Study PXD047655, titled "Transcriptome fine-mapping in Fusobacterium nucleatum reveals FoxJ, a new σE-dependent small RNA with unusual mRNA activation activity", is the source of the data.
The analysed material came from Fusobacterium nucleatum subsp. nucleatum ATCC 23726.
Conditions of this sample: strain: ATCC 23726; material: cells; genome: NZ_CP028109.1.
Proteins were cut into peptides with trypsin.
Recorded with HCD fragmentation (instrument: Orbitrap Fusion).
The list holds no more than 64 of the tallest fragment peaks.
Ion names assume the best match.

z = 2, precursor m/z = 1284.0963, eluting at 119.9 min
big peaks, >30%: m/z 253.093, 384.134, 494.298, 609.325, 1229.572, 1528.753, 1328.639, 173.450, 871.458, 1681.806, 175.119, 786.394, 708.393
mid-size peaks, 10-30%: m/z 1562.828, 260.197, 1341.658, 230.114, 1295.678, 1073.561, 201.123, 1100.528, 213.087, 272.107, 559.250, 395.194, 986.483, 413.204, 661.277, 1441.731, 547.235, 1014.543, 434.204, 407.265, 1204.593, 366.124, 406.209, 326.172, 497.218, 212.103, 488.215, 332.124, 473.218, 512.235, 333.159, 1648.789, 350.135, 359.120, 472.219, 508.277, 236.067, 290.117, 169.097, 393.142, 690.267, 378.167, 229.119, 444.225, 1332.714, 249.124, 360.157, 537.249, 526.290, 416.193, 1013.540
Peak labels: y2+ at 260.197, y3+ at 407.265, y4+ at 494.298, y5+ at 609.325, y6+ at 708.393, y7+ at 871.458, y8+ at 986.483, y9+ at 1100.528, y10+ at 1229.572, y11+ at 1328.639, y12+ at 1441.731, y13+ at 1528.753, b3+ at 290.117, b3-H2O+ at 272.107, b6-H2O+ at 547.235, b8-H2O+ at 661.277, internal-TGA-H2O at 212.103, internal-TGA at 230.114, internal-DSF-H2O at 332.124, internal-GAGF at 333.159, internal-DSF at 350.135, internal-END at 359.120, internal-DYV at 378.167, internal-NDY at 393.142
Candidate: MTGAGFGGC[+57.0215]TVSIVENDYVDSFIK, 0.99
Modified residues: carbamidomethylation on C9; Molecular formula: C112H171N27O38S2; Monoisotopic mass: 2566.1720 Da; Precursor error: +2.4 ppm; Bond coverage: 13 of 23; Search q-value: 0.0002; Taxon: Fusobacterium nucleatum; Neutral mass: 2566.178 Da